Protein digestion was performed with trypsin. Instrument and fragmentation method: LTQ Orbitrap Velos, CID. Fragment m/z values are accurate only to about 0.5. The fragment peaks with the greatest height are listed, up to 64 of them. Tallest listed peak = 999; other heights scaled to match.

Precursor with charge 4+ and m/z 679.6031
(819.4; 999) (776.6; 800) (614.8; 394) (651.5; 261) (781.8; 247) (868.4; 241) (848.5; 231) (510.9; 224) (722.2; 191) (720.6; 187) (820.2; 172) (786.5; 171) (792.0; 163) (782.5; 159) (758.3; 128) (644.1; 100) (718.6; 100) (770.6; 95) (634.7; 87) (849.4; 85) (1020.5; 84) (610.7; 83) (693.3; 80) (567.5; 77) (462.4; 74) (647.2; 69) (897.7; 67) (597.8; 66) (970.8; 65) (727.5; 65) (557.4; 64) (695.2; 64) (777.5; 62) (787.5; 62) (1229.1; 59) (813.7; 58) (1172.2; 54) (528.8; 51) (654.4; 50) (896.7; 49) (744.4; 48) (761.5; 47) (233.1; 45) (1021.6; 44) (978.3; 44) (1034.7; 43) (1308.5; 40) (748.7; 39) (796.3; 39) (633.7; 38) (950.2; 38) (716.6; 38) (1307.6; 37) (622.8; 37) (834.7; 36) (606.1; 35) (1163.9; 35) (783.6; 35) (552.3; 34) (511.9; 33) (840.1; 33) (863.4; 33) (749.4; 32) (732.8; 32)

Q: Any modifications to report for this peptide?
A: None to report.

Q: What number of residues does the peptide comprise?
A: 22 residues in total.

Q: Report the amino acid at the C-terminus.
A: Lysine, K.

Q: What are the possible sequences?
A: IFKYSHYNERDEIPHNDIALLK, 99%

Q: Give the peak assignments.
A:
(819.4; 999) [y20^3 or b20^3] (776.6; 800) [y19^3 or b6] (614.8; 394) [none] (651.5; 261) [none] (781.8; 247) [b19^3] (868.4; 241) [y21^3] (848.5; 231) [b13^2] (510.9; 224) [y9^2] (722.2; 191) [y18^3] (720.6; 187) [b17^3] (820.2; 172) [none] (786.5; 171) [y7] (792.0; 163) [b12^2] (782.5; 159) [none] (758.3; 128) [b18^3 or b6-18] (644.1; 100) [b15^3] (718.6; 100) [b11-18^2] (770.6; 95) [y19-18^3] (634.7; 87) [none] (849.4; 85) [none] (1020.5; 84) [y9] (610.7; 83) [none] (693.3; 80) [none] (567.5; 77) [y10^2] (462.4; 74) [y8^2] (647.2; 69) [none] (897.7; 67) [none] (597.8; 66) [none] (970.8; 65) [none] (727.5; 65) [b11^2] (557.4; 64) [y5] (695.2; 64) [none] (777.5; 62) [none] (787.5; 62) [y7 M+1] (1229.1; 59) [none] (813.7; 58) [none] (1172.2; 54) [b19^2] (528.8; 51) [none] (654.4; 50) [y6-18] (896.7; 49) [none] (744.4; 48) [none] (761.5; 47) [none] (233.1; 45) [a2] (1021.6; 44) [y9 M+1] (978.3; 44) [none] (1034.7; 43) [none] (1308.5; 40) [none] (748.7; 39) [none] (796.3; 39) [none] (633.7; 38) [none] (950.2; 38) [none] (716.6; 38) [none] (1307.6; 37) [none] (622.8; 37) [none] (834.7; 36) [none] (606.1; 35) [none] (1163.9; 35) [none] (783.6; 35) [none] (552.3; 34) [b4] (511.9; 33) [none] (840.1; 33) [none] (863.4; 33) [none] (749.4; 32) [none] (732.8; 32) [none]

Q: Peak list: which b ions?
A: b4, b11, b12, b13, b15, b17 and b19.

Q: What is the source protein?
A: Factor VII-activating protease (HABP2, Q14520), residues 395 to 416.

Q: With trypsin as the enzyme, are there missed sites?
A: 2 in total, after K3 and R10.